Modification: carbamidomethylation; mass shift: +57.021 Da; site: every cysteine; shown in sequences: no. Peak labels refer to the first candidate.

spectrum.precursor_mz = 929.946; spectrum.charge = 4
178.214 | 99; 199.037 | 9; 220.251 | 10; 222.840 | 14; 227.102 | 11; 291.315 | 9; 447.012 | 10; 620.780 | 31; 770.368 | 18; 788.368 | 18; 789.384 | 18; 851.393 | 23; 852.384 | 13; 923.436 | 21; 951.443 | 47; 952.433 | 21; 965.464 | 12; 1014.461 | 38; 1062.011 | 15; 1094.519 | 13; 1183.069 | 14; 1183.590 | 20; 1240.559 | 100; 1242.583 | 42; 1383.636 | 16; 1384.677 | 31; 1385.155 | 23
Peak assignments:
851.393	y7
1014.461	y8 +Y
1240.559	y10 +PE
620.780	y10²⁺
788.368	b8
951.443	b9 +Y
923.436	b17²⁺
789.384	y12-H2O²⁺
770.368	b8-H2O
227.102	internal PE
Sequences that fit: {"KVDATDASYPSVNTCVHYLK(gg)LPEYSSEEIMR": "uncertain"}

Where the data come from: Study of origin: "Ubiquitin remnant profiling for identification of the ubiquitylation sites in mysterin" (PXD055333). The sample under study is from Homo sapiens. Recorded for this sample: strain: HEK293T; material: cells; genotype: mysterin wild type overexpression; extract: K-ε-GG ubiquitin remnant peptide enrichment. Protein cleavage by trypsin. Note that the data were acquired on Orbitrap Fusion Lumos with HCD fragmentation.